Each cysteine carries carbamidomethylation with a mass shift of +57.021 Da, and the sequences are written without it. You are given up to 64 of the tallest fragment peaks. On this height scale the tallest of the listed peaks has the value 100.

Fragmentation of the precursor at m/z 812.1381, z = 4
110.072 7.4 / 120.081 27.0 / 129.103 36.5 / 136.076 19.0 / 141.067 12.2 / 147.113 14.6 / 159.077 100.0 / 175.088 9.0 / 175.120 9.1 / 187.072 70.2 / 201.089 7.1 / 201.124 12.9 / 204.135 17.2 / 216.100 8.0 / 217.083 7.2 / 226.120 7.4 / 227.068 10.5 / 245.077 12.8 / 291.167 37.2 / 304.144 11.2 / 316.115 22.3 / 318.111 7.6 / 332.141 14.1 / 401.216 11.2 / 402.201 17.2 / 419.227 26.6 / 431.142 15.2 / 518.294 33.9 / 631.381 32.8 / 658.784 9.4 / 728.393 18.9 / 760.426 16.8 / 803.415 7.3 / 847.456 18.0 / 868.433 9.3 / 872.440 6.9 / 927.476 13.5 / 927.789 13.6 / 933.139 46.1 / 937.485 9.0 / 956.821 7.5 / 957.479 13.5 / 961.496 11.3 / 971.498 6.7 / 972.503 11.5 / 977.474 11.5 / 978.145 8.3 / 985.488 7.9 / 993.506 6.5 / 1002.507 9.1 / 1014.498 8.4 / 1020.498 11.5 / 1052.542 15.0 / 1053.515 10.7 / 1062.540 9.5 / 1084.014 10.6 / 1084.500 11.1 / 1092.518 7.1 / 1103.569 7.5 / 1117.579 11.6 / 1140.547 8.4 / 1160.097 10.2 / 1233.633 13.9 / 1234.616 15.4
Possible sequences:
#1 DAEDW[Oxidation]FFSKTEELNREVATNSELVQSGK - likely, 75%
Observed mass: 3244.523 Da
Peak labels: imm(F) at 120.081, y(1)-18 at 129.103, y(1) at 147.113, a(2) at 159.077, b(2) at 187.072, int(AE) at 201.089, y(2) at 204.135, int(TN) at 216.100, int(SE) at 217.083, int(ED-18) at 227.068, int(ED) at 245.077, y(3) at 291.167, b(3) at 316.115, int(DW[Oxidation]) at 318.111, y(4)-18 at 401.216, y(4)-17 at 402.201, y(4) at 419.227, b(4) at 431.142, y(5) at 518.294, y(6) at 631.381, y(7) at 760.426, y(8) at 847.456, y(17)(2+) at 937.485, y(9) at 961.496, y(25)(3+) at 977.474, y(18)-17(2+) at 993.506, y(26)(3+) at 1020.498, y(19)(2+) at 1052.542, y(10) at 1062.540, y(21)(2+) at 1160.097, y(22)(2+) at 1233.633

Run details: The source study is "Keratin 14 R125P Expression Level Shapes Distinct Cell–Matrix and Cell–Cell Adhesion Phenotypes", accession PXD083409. The specimen is from Homo sapiens. Proteolysis: trypsin. Note that the instrument was Q Exactive HF.